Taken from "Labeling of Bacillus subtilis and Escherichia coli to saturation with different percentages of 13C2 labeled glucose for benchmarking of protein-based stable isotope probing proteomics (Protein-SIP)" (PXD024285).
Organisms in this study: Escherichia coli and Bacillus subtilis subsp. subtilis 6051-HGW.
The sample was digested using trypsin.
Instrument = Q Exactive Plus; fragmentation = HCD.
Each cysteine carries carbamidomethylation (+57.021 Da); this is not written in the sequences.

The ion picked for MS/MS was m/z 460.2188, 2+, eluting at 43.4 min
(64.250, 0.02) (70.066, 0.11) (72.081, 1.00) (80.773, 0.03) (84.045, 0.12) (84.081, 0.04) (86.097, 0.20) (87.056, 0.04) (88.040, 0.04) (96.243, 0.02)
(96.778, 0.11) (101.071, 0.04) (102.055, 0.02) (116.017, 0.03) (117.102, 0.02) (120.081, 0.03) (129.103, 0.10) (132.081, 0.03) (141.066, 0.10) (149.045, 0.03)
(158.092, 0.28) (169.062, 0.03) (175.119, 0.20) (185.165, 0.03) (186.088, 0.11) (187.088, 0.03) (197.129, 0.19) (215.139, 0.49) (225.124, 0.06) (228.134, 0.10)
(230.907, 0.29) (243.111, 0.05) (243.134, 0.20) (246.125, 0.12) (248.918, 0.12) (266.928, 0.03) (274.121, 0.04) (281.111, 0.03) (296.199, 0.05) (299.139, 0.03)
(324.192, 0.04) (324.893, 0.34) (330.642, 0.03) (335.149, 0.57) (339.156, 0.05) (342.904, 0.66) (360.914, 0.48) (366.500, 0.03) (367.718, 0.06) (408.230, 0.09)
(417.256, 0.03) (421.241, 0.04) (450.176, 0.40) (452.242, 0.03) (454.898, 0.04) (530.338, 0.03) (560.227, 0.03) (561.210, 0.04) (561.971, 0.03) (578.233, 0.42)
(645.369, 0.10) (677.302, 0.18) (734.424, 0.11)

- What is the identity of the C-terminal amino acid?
  That is arginine (R).

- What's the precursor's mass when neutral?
  918.423 Da, from (m/z − 1.00728) × 2.

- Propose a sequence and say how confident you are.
  #1 ELVQDCR: 0.99

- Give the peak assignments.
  {"immonium V": 72.08, "immonium E-18": 84.05, "immonium L/I": 86.10, "immonium D": 88.04, "immonium Q": 101.07, "a1": 102.06, "y1-17": 158.09, "y1": 175.12, "a2": 215.14, "b2-18": 225.12, "internal-VQ": 228.13, "b2": 243.13, "y4-17^2": 281.11, "b3-18": 324.19, "y5-17^2": 330.64, "y2": 335.15, "y5^2": 339.16, "y3": 450.18, "y4-18": 560.23, "y4-17": 561.21, "y4": 578.23, "y5": 677.30}

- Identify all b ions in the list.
  b2.

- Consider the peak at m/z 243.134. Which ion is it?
  Peak at m/z 243.134, assigned b2: the first 2 residues (EL), charge 1+.

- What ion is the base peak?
  The signal at m/z 72.081 corresponds to immonium V, namely the immonium ion of valine.